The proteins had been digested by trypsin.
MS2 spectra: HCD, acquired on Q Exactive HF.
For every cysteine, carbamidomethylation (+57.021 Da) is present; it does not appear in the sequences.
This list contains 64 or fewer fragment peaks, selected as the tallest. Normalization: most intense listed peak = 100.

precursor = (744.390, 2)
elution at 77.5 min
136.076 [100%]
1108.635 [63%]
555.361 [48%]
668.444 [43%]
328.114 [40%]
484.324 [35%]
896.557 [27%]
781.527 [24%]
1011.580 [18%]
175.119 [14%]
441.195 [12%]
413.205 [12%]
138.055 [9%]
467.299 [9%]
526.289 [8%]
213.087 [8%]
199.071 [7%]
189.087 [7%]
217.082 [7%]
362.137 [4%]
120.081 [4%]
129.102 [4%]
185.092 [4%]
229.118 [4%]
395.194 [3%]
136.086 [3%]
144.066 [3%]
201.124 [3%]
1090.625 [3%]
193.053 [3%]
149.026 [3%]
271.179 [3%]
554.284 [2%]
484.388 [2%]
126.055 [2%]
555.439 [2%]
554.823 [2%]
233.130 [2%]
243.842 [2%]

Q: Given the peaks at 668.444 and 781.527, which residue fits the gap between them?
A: The distance between the peaks is 113.083, which fits the residue mass of leucine or isoleucine (L/I), 113.084.

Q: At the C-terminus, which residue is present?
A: R, arginine.

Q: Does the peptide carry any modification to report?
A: Modifications to report: none.

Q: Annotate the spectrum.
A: 175.119 y1, 484.324 y4, 555.361 y5, 668.444 y6, 781.527 y7, 896.557 y8, 1011.580 y9, 1108.635 y10, 554.823 y10++, 217.082 b2, 271.179 y2-NH3, 467.299 y4-NH3, 1090.625 y10-H2O, 199.071 b2-H2O, 362.137 b3-H2O, 189.087 a2, 185.092 int. PD-CO, 201.124 int. DL-CO, 213.087 int. PD, 229.118 int. DL, 328.114 int. PDD, 441.195 int. PDDL, 554.284 int. PDDLL, 136.076 immonium Y

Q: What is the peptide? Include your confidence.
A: DTYPDDLLAPVLR, confident, 99%

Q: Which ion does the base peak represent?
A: The ion at m/z 136.076 is immonium Y, corresponding to the immonium ion of tyrosine.

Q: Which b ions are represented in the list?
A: b2.

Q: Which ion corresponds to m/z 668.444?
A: Peak m/z 668.444 -> y6: the last 6 residues (LAPVLR), charge 1+.